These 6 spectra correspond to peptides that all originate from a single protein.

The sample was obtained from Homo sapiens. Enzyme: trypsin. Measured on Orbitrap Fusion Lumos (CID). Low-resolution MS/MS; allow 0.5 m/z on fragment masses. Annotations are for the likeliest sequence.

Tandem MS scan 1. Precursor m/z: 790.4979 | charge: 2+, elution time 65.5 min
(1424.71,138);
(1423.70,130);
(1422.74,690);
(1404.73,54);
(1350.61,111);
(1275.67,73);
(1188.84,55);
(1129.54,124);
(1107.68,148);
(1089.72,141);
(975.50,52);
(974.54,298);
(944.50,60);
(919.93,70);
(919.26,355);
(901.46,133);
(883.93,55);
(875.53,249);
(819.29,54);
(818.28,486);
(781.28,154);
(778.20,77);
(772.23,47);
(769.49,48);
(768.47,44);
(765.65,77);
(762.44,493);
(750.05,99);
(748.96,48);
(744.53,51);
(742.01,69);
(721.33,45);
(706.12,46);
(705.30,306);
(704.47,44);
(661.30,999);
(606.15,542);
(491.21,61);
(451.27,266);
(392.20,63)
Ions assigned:
392.20 b1
451.27 y1
491.21 b2
606.15 b3
661.30 y3
705.30 b4
706.12 b4 iso1
744.53 y4-H2O
762.44 y4
781.28 parent-H2O 2+
818.28 b5
819.29 b5 iso1
875.53 y5
901.46 b6-H2O
919.26 b6
974.54 y6
975.50 y6 iso1
1089.72 y7
1129.54 b8
1188.84 y8
Likeliest peptide: (+304.21)-SVDVITPLK(+304.21)
Posterior probability: 0.99

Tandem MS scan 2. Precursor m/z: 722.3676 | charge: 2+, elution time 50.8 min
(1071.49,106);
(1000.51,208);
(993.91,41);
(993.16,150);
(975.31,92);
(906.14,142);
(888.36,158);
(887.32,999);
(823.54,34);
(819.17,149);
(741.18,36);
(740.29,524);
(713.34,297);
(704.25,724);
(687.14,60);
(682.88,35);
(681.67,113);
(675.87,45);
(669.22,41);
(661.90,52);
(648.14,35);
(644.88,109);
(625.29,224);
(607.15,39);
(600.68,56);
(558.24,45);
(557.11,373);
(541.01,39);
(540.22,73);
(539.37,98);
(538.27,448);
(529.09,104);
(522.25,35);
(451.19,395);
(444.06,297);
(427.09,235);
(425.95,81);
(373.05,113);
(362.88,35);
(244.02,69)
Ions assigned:
244.02 b2
373.05 b3
425.95 b4-H2O
427.09 b4-NH3
444.06 b4
451.19 y1
538.27 y2
539.37 y2 iso1
557.11 b5
558.24 b5 iso1
600.68 y8 2+
625.29 y3
687.14 b6-NH3
704.25 b6
713.34 parent-H2O 2+
740.29 y4
741.18 y4 iso1
819.17 b7
887.32 y5
888.36 y5 iso1
906.14 b8
975.31 b9-H2O
993.16 b9
1000.51 y6
1071.49 y7
Likeliest peptide: NEEAIFDSSK(+304.21)
Posterior probability: 0.99

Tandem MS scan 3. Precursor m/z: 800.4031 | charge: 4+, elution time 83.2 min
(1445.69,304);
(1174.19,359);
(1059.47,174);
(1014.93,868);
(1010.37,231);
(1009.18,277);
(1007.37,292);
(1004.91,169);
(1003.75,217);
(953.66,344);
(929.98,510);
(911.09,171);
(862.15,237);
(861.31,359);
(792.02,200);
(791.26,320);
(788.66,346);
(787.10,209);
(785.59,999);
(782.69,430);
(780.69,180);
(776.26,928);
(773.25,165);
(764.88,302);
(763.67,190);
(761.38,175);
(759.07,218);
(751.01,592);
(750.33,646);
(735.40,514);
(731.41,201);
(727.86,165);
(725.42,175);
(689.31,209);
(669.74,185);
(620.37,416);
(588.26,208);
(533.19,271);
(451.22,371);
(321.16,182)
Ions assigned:
451.22 y1
533.19 b2
588.26 y2
620.37 y13 3+
689.31 y3
725.42 y15-H2O 3+
731.41 y15 3+ or a4
759.07 b4
780.69 y16 3+
861.31 y12 2+
929.98 y13 2+
953.66 b13 2+
1003.75 y14 2+
1007.37 b6
1059.47 b15 2+
1174.19 b17 2+
Likeliest peptide: (+304.21)-PMPETFWFHDGQQIVNDYTHK(+304.21)
Posterior probability: 0.99

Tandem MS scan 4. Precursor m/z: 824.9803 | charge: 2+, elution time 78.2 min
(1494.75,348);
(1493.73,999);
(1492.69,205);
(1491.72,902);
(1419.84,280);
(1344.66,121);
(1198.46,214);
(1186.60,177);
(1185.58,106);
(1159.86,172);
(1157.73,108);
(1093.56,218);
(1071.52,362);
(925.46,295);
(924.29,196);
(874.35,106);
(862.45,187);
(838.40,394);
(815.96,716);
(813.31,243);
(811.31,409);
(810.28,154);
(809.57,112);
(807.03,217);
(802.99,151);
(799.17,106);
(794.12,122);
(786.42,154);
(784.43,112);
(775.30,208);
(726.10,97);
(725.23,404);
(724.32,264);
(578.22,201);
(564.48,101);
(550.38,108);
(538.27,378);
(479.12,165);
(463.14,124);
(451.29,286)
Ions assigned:
451.29 y1
479.12 b2
538.27 y2
550.38 a3
578.22 b3
724.32 y3
725.23 b4
726.10 b4 iso1
811.31 y4
815.96 parent-H2O 2+
838.40 b5
924.29 y5
925.46 b6
1071.52 y6
1093.56 b7-H2O
1198.46 b8
Likeliest peptide: (+304.21)-SSVFLSWSK(+304.21)
Posterior probability: 0.99

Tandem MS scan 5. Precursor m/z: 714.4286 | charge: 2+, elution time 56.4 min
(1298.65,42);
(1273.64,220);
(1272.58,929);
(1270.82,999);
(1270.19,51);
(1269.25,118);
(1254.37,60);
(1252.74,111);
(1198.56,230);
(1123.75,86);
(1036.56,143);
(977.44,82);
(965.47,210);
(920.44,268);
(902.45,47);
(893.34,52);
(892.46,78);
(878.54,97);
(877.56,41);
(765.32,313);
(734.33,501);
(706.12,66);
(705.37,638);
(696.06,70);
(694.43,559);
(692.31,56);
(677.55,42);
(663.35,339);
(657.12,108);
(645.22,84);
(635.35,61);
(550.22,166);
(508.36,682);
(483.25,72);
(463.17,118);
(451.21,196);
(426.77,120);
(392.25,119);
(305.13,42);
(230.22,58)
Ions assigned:
392.25 b1
451.21 y1
463.17 b2
483.25 y6 2+
508.36 y2
550.22 b3
635.35 a4
645.22 b4-H2O
663.35 b4
694.43 y3
705.37 parent-H2O 2+
734.33 b5
765.32 y4
878.54 y5
892.46 a6
902.45 b6-H2O
920.44 b6
965.47 y6
977.44 b7
1036.56 y7
Likeliest peptide: (+304.21)-SASLAWGK(+304.21)
Posterior probability: 0.99

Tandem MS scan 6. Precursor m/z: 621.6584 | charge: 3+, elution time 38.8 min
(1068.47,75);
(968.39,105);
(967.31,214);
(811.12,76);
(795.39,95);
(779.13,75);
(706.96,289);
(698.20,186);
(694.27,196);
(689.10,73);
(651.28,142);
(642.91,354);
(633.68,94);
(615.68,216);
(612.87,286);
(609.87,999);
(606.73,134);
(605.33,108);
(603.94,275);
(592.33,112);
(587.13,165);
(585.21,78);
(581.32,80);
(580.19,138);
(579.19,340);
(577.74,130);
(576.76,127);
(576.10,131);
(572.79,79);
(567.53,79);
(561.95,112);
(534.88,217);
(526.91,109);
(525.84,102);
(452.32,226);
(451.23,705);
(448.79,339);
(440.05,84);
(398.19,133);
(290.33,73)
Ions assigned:
398.19 y4 2+
448.79 y5 2+
451.23 y1
452.32 y1 iso1
525.84 b11-H2O 2+ or b5
526.91 y7 2+
534.88 b11 2+
576.10 b12-H2O 2+
577.74 y8 2+
579.19 y2
580.19 y2 iso1
585.21 b12 2+
615.68 parent-H2O 3+
633.68 y9 2+ or b13-H2O 2+
642.91 b13 2+
694.27 y3
706.96 b14 2+
795.39 y4
811.12 b8
967.31 b10
968.39 b10 iso1
1068.47 b11
Likeliest peptide: MAHEGALTGVTTDQK(+304.21)
Posterior probability: 0.99

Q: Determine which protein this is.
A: Titin (TTN, Q8WZ42).